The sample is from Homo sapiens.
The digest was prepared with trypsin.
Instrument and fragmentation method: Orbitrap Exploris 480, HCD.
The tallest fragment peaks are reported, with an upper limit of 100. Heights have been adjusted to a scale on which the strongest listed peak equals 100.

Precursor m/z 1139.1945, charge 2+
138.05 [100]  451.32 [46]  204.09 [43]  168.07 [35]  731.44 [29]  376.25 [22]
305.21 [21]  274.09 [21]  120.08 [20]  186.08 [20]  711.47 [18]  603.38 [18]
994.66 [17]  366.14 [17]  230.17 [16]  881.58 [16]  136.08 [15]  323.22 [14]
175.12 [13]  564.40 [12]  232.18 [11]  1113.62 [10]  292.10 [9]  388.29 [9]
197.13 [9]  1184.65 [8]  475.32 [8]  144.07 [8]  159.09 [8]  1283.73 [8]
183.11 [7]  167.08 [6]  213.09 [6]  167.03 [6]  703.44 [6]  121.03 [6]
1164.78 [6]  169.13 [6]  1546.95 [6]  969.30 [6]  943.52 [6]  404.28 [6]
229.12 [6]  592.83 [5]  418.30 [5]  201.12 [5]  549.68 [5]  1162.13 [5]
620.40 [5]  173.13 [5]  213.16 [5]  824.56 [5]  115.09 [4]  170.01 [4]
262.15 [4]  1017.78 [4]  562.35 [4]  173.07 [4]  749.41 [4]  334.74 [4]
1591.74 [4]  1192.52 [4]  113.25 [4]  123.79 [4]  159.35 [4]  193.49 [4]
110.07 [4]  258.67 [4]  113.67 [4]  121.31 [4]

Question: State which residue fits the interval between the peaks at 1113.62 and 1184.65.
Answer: The residue matching the gap of 71.03 is alanine (A), residue mass 71.04.

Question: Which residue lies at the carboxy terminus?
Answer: Lysine, K.

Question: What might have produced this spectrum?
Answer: (+304.21)-AVQQPDGLAVLGIFLK(+304.21)
Probability: 99%

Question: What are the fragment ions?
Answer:
  120.08 immonium F
  305.21 cleaved tag
  376.25 b1
  451.32 y1
  475.32 b2
  564.40 y2
  603.38 b3
  703.44 a4
  711.47 y3
  731.44 b4
  824.56 y4
  881.58 y5
  943.52 b6
  994.66 y6
  1113.62 b8
  1184.65 b9
  1283.73 b10
  1546.95 y12

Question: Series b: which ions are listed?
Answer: b1, b2, b3, b4, b6, b8, b9 and b10.

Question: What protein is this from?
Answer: Carbonic anhydrase 2 (CA2, P00918), residues 133 to 148.